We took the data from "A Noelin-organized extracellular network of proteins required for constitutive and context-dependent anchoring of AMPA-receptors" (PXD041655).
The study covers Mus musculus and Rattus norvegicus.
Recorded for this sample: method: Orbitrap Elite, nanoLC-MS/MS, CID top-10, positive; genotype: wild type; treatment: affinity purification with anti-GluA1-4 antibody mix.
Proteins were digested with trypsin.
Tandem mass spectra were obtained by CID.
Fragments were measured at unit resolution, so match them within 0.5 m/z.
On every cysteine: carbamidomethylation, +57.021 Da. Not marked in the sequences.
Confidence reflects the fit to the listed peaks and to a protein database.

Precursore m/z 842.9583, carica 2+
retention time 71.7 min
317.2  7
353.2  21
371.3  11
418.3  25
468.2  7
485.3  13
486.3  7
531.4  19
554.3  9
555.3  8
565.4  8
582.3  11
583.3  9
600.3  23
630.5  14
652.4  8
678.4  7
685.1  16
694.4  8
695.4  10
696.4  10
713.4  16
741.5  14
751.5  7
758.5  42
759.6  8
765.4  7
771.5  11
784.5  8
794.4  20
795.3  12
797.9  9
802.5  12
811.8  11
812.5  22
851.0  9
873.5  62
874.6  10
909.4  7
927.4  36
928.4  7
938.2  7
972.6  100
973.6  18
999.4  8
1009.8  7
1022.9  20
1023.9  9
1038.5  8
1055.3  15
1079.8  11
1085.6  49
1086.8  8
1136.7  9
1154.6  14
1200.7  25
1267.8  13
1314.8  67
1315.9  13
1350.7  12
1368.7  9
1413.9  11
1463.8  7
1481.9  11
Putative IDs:
1. DK[+27.9949]VNDIVDQVITIGK [70%]
2. [+27.9949]-DKVNDIVDQVITIGK [15%]
Neutral mass: 1683.902 Da
What each peak is (best match):
317.2  7 (y3)
353.2  21 (b3-H2O)
371.3  11 (b3)
418.3  25 (y4)
468.2  7 (b4-NH3)
485.3  13 (b4)
486.3  7 (none)
531.4  19 (y5)
554.3  9 (none)
555.3  8 (none)
565.4  8 (none)
582.3  11 (b5-H2O)
583.3  9 (none)
600.3  23 (b5)
630.5  14 (y6)
652.4  8 (none)
678.4  7 (none)
685.1  16 (b12++)
694.4  8 (none)
695.4  10 (b6-H2O)
696.4  10 (b6-NH3)
713.4  16 (b6)
741.5  14 (y7-NH3 or b13++)
751.5  7 (none)
758.5  42 (y7)
759.6  8 (y7 iso1)
765.4  7 (none)
771.5  11 (none)
784.5  8 (a7)
794.4  20 (b7-H2O)
795.3  12 (b7-H2O iso1)
797.9  9 (none)
802.5  12 (none)
811.8  11 (none)
812.5  22 (b7)
851.0  9 (none)
873.5  62 (y8)
874.6  10 (y8 iso1)
909.4  7 (b8-H2O)
927.4  36 (b8)
928.4  7 (b8 iso1)
938.2  7 (none)
972.6  100 (y9)
973.6  18 (y9 iso1)
999.4  8 (none)
1009.8  7 (none)
1022.9  20 (none)
1023.9  9 (none)
1038.5  8 (b9-NH3)
1055.3  15 (none)
1079.8  11 (none)
1085.6  49 (y10)
1086.8  8 (y10 iso1)
1136.7  9 (none)
1154.6  14 (b10)
1200.7  25 (y11)
1267.8  13 (b11)
1314.8  67 (y12)
1315.9  13 (y12 iso1)
1350.7  12 (b12-H2O)
1368.7  9 (b12)
1413.9  11 (y13)
1463.8  7 (b13-H2O)
1481.9  11 (b13)